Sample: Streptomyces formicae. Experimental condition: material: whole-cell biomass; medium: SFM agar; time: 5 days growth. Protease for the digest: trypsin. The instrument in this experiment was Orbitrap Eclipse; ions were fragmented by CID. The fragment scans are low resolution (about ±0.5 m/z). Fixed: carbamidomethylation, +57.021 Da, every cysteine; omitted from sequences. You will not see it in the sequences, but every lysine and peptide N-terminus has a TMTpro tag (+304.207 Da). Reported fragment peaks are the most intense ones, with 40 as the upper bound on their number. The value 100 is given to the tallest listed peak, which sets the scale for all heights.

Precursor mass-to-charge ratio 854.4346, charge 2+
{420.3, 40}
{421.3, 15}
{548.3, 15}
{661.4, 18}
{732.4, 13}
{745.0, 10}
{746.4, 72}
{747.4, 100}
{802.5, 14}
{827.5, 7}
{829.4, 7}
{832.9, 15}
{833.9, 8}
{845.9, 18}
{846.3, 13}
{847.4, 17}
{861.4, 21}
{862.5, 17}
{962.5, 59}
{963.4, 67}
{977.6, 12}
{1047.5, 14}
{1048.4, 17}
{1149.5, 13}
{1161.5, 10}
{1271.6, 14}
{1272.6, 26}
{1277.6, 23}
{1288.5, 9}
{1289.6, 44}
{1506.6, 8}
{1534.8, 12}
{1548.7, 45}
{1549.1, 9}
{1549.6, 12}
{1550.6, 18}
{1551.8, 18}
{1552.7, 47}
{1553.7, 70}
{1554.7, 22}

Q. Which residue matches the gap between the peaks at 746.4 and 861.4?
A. Delta = 115.0; match: aspartate (D) (residue mass 115.0).

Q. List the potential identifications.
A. DQLADDWQGTVR 0.99

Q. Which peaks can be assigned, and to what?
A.
420.3: b1
421.3: b1 iso1
548.3: b2
661.4: b3
732.4: b4
746.4: y6
829.4: b5-H2O
847.4: b5
861.4: y7
962.5: b6
1047.5: y9
1271.6: y11-NH3
1288.5: y11

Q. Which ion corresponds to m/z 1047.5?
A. The peak at m/z 1047.5 is y9: the last 9 residues (ADDWQGTVR), charge 1+.

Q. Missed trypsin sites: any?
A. The peptide contains none.